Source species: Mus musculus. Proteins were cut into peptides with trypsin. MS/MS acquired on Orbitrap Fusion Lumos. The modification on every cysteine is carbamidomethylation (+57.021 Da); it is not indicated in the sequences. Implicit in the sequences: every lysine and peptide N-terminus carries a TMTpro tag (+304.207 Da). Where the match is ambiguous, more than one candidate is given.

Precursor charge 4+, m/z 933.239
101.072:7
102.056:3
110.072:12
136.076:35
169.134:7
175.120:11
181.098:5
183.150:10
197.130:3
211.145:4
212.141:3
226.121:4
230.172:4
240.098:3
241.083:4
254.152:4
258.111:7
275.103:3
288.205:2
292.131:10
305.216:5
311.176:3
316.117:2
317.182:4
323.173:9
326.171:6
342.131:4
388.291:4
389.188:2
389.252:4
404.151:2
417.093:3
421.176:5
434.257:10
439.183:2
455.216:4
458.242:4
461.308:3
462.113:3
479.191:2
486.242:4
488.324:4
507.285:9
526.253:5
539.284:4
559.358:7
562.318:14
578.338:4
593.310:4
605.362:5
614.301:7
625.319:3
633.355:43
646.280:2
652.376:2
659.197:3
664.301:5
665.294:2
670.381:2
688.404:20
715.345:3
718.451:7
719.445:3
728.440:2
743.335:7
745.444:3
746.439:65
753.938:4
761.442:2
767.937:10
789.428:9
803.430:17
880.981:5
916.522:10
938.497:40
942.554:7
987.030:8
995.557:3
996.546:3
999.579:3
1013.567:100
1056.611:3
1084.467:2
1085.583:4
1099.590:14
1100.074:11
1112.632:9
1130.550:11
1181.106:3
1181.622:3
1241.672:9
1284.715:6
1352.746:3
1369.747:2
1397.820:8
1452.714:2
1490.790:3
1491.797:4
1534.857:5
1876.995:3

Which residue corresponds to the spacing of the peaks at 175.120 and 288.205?
The two peaks differ by 113.085; this matches leucine or isoleucine (L/I), residue mass 113.084.

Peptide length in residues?
Its length is 31 residues.

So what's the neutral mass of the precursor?
(m/z − 1.00728) × 4 = 3728.927 Da.

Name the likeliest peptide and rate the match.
{"EQALPVGGVELHPEDPPQYQEVPLDEAVTLR": "99%"}

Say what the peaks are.
101.072 immonium Q; 102.056 immonium E; 110.072 immonium H; 136.076 immonium Y; 169.134 int PV-CO; 175.120 y1; 183.150 int LP-CO; 197.130 int PV; 211.145 int LP; 226.121 int PQ; 240.098 int QE-H2O; 254.152 int PVG; 258.111 int QE; 288.205 y2; 292.131 int QY; 305.216 cleaved tag; 316.117 int DEA; 323.173 int PPQ; 326.171 int EVP; 342.131 int PED; 389.252 y3; 421.176 int YQE; 434.257 b1; 439.183 int PEDP; 455.216 int PLDE; 479.191 int HPED; 488.324 y4; 507.285 y9++; 526.253 int PLDEA; 539.284 int PVGGVE; 559.358 y5; 562.318 b2; 605.362 a3; 625.319 int PLDEAV; 633.355 b3; 664.301 int PEDPPQ; 670.381 y6-H2O; 688.404 y6; 728.440 b4-H2O; 743.335 int PPQYQE; 746.439 b4; 767.937 b12++; 803.430 y7; 880.981 b14++; 916.522 y8; 938.497 b15++; 942.554 b6; 987.030 b16++; 995.557 y9-H2O; 996.546 y9-NH3; 999.579 b7; 1013.567 y9; 1056.611 b8; 1099.590 b18++; 1112.632 y10; 1181.106 b19++; 1241.672 y11; 1284.715 b10; 1369.747 y12; 1397.820 b11; 1534.857 b12

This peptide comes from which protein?
Transmembrane protein 132A (Tmem132a, Q922P8), residues 225 to 255.

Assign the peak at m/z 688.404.
What appears at m/z 688.404 is y6, namely the last 6 residues (EAVTLR), charge 1+.